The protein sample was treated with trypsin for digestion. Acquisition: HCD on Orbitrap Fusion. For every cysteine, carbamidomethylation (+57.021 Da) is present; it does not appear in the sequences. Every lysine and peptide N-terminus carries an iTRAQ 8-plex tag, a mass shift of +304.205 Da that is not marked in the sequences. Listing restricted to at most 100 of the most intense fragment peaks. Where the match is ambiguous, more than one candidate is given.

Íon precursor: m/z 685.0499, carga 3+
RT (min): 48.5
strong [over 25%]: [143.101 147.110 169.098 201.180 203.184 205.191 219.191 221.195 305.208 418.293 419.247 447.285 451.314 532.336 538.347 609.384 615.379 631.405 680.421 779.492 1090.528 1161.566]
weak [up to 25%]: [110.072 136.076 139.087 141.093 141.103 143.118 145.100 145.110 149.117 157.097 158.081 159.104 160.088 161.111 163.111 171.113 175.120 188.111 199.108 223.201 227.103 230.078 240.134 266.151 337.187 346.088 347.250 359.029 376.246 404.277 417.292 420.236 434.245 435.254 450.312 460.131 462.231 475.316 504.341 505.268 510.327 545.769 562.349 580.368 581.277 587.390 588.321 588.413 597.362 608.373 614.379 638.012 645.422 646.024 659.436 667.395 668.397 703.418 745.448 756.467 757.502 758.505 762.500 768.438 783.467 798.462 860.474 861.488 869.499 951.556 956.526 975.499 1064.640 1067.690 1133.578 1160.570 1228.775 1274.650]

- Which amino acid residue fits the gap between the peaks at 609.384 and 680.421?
  The spacing comes out at 71.037. That corresponds to alanine (A), residue mass 71.037.

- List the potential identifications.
  1. NLVNDDDAIVAASK (confidence 99%)

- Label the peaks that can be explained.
  internal DDD	346.088
y1	451.314
internal NDDD	460.131
a2	504.341
b2	532.336
y2	538.347
y3	609.384
b3-NH3	614.379
b3	631.405
y4	680.421
b4	745.448
y5	779.492
b5	860.474
b6	975.499
b7	1090.528
b8	1161.566
b9	1274.650

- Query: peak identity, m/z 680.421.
  m/z 680.421 is assigned as y4, that is, the last 4 residues (AASK), charge 1+.